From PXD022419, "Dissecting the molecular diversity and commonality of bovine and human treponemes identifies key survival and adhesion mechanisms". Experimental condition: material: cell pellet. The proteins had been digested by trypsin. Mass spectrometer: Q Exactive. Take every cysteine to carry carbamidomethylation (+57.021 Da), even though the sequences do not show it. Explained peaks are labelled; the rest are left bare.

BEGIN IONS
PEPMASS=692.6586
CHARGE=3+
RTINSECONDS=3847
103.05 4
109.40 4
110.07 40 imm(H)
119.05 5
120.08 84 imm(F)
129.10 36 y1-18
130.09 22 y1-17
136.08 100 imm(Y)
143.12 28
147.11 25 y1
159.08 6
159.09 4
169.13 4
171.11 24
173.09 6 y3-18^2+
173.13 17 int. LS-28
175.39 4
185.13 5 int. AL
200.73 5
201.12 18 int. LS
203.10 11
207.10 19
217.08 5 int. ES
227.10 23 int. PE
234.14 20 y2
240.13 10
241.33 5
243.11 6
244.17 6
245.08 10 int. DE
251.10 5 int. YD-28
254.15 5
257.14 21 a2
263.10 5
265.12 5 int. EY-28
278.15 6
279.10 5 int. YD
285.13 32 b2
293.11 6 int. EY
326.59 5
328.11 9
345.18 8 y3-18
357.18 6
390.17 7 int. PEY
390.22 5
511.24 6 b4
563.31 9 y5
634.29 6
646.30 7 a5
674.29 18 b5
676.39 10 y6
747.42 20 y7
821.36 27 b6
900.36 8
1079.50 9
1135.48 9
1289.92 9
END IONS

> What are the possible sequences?
HFPEYFYDETALSLESK (very high)

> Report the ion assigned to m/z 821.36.
The m/z 821.36 peak is b6, meaning the first 6 residues (HFPEYF), charge 1+.